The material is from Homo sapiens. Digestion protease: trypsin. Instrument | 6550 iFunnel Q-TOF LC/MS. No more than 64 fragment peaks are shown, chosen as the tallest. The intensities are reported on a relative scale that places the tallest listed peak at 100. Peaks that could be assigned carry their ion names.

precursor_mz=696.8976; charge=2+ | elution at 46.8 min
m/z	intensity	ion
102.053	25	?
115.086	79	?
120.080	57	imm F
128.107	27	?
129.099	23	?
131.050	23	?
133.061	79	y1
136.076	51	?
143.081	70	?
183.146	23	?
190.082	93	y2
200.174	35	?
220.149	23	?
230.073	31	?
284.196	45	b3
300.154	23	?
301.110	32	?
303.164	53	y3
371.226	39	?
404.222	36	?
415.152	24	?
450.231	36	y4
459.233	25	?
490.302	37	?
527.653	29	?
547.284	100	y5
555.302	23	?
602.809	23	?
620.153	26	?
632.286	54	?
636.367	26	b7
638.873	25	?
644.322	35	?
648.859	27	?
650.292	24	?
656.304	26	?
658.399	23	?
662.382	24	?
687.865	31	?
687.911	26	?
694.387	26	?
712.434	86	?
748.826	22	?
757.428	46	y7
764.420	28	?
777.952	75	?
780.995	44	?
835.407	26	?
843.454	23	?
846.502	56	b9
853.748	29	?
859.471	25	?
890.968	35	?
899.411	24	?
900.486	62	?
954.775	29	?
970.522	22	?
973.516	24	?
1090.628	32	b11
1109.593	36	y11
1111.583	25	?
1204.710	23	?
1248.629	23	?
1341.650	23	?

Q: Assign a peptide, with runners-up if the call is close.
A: LGIPGPTPLPFLGN (confident, 99%)

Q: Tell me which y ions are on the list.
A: y1, y2, y3, y4, y5, y7 and y11.

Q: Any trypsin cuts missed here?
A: Missed cleavages: none.

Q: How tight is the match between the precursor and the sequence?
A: theoretical_mz=696.8979; error=-0.5 ppm.

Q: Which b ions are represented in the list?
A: b3, b7, b9 and b11.